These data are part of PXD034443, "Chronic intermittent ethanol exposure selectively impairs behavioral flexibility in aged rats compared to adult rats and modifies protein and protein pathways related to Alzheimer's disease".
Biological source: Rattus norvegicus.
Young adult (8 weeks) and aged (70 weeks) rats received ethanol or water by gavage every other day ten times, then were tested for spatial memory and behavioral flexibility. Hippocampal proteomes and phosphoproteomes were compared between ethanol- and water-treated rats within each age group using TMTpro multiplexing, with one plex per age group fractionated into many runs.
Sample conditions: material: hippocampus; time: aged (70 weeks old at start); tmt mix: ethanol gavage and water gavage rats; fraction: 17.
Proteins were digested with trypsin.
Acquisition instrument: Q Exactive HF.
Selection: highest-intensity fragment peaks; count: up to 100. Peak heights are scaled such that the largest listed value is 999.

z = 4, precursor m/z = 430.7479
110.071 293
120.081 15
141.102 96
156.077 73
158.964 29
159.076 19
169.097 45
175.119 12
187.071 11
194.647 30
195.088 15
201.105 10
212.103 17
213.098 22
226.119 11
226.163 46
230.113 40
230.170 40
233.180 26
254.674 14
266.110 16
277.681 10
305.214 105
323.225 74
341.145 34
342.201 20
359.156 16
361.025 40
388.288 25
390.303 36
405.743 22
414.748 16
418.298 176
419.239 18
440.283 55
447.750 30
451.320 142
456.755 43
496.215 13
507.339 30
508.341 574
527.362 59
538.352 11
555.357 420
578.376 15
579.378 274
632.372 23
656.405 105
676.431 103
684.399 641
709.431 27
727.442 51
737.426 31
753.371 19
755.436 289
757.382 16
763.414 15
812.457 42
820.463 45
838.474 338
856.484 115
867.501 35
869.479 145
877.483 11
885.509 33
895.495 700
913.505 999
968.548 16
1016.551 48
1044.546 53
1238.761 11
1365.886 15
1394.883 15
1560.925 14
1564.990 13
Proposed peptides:
* [TMTpro]-IHEATGMPAGK[TMTpro] (almost certain, 99%)
Modifications: a TMTpro tag on the N-terminus and a TMTpro tag on K11
Chemical formula: C63[13C]14H128N16[15N]4O21S
Calculated monoisotopic mass: 1718.9635 Da
Intensity explained: 83%
Cleavages seen: 10 of 10
Organism: Rattus norvegicus
Residues the ladder does not order: none
Fragment assignments: imm. H 110.071; int(PA-CO) 141.102; int(TG) 159.076; int(PA) 169.097; int(ATG-H2O) 212.103; int(PAG) 226.119; y1(2+) 226.163; int(ATG) 230.113; y2(2+) 254.674; tag ion 305.214; int(EATG) 359.156; a1 390.303; b1 418.298; y1 451.320; y2 508.341; a2 527.362; b2 555.357; y3 579.378; a3 656.405; y4 676.431; b3 684.399; a4 727.442; b4-H2O 737.426; b4 755.436; b5-H2O 838.474; b5 856.484; a6 885.509; b6-H2O 895.495; b6 913.505; a7 1016.551; b7 1044.546